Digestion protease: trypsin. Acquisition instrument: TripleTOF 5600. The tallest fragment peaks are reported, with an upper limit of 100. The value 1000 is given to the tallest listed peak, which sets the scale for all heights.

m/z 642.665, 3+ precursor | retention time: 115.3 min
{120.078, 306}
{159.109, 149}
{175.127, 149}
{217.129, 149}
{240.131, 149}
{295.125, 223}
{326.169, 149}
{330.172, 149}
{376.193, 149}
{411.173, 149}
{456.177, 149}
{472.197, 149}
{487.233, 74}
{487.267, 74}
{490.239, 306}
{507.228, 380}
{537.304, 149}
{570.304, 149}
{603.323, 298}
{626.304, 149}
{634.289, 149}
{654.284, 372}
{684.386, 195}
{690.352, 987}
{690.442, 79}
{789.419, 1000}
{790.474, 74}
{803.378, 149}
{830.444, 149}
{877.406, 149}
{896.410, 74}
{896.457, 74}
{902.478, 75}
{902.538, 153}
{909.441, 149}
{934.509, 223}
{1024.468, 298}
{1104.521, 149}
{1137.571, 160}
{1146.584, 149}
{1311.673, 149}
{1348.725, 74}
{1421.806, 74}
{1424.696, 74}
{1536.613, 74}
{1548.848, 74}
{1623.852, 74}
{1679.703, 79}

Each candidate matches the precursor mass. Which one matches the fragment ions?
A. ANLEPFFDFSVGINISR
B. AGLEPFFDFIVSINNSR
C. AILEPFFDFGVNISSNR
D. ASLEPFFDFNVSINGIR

B; AGLEPFFDFIVSINNSR. Tally of matched b and y ions: 0 for A, 9 for B, 4 for C and 0 for D.

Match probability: 99%
Annotation: imm F 120.078; y3 376.193; y4 490.239; y5 603.323; y6 690.352; y7 789.419; b8 877.406; b9 1024.468; b10 1137.571; y10-H2O 1146.584; y11 1311.673